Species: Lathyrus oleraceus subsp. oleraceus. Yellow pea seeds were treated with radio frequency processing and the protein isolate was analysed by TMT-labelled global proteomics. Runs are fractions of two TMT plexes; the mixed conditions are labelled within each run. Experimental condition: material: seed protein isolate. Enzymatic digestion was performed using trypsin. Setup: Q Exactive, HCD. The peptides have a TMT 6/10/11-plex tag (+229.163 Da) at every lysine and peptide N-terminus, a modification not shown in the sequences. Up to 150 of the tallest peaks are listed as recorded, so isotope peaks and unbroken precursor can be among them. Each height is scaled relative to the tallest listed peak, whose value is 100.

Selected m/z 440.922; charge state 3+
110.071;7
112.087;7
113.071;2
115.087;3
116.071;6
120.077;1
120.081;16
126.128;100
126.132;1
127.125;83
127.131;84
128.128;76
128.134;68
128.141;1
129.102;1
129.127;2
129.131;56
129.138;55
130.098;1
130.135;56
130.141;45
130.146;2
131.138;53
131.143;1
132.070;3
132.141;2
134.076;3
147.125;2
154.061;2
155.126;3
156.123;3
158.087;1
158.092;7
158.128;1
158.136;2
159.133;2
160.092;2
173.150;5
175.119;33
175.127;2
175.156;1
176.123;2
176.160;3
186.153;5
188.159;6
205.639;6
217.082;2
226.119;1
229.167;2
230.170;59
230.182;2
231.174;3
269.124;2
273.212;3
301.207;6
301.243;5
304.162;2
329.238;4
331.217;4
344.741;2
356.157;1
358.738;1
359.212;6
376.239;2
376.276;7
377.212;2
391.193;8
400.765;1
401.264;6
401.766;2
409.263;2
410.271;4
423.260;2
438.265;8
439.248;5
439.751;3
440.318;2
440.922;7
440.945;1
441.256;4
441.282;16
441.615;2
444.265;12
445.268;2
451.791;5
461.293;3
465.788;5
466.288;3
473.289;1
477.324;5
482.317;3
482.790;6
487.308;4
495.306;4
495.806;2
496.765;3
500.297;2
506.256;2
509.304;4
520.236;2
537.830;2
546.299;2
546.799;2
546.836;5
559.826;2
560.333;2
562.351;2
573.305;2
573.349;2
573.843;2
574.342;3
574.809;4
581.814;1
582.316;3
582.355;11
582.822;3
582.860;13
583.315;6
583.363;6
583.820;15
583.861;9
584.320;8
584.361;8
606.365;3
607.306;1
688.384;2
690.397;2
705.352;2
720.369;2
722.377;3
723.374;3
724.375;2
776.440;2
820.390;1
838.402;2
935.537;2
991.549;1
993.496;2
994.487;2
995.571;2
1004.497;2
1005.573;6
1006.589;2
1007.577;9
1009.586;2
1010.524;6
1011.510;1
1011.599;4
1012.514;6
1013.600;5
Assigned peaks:
| m/z | ion |
|---|---|
| 112.087 | imm(R-NH3) |
| 126.128 | reporter ion |
| 126.132 | reporter ion |
| 127.125 | reporter ion |
| 127.131 | reporter ion |
| 128.128 | reporter ion |
| 128.134 | reporter ion |
| 128.141 | reporter ion |
| 129.127 | reporter ion |
| 129.131 | reporter ion |
| 129.138 | reporter ion |
| 130.135 | reporter ion |
| 130.141 | reporter ion |
| 130.146 | reporter ion |
| 131.138 | reporter ion |
| 131.143 | reporter ion |
| 132.141 | reporter ion isotope |
| 158.092 | y1-NH3 |
| 175.119 | y1 |
| 176.123 | y1 isotope |
| 230.170 | intact tag |
| 231.174 | intact tag isotope |
| 301.243 | a1 |
| 304.162 | y2 |
| 329.238 | b1 |
| 391.193 | y3 |
| 401.264 | b3++ |
| 401.766 | b3++ isotope |
| 439.248 | y5++ |
| 439.751 | y5++ isotope |
| 440.922 | parent+++ |
| 441.256 | parent+++ isotope |
| 444.265 | b2 |
| 445.268 | b2 isotope |
| 465.788 | b4++ |
| 466.288 | b4++ isotope |
| 496.765 | y6++ |
| 500.297 | b5-H2O++ |
| 509.304 | b5++ |
| 520.236 | y4 |
| 574.342 | int(KES) |
Interpretation: VDKESER [very strong]
Modifications: only the fixed ones | Formula: C50[13C]8H99N13[15N]2O19 | Bonds covered: 6 of 6